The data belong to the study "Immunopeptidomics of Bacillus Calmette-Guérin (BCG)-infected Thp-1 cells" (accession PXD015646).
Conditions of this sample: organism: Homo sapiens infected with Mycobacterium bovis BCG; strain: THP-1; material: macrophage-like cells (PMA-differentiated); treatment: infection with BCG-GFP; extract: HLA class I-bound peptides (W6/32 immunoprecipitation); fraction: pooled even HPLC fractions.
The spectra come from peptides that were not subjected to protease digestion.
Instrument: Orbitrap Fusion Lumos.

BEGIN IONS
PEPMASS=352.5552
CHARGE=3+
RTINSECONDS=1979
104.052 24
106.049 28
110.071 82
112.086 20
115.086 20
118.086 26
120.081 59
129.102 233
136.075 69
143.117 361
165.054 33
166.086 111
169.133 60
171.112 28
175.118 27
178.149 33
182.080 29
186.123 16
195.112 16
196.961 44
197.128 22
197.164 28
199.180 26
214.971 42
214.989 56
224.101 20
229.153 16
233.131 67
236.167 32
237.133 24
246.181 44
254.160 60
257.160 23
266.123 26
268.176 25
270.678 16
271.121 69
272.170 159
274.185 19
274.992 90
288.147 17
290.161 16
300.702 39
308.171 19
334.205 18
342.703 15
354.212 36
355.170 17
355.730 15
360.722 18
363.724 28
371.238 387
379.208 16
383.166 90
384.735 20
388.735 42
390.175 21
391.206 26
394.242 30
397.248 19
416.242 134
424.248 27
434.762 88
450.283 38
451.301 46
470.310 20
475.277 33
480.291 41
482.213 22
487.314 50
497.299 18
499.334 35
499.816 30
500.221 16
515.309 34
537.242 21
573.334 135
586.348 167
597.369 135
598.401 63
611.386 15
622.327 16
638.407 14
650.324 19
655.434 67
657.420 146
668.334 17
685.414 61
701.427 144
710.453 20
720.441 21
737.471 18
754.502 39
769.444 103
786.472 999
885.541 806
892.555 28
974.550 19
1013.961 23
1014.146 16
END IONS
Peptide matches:
* GLMRKVPRV, 99%
Chemical formula: C46H86N16O10S
Theoretical neutral mass: 1054.6434 Da
Matched intensity: 38%
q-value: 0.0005
Annotation: y7 885.541; y3 371.238; a2 143.117; b5 586.348; a6 657.420; int. MRK 416.242; y7-17^2+ 434.762; y5 598.401; b6 685.414; y6 754.502; y3-17 354.212; int. MRKV 515.309; y8^2+ 499.816; b2 171.112; y1 118.086; Imm-M 104.052; y2-17 257.160; y4 470.310; Imm-R-17 112.086; y2 274.185; b6-18^2+ 334.205; y6-17 737.471; y3^2+ 186.123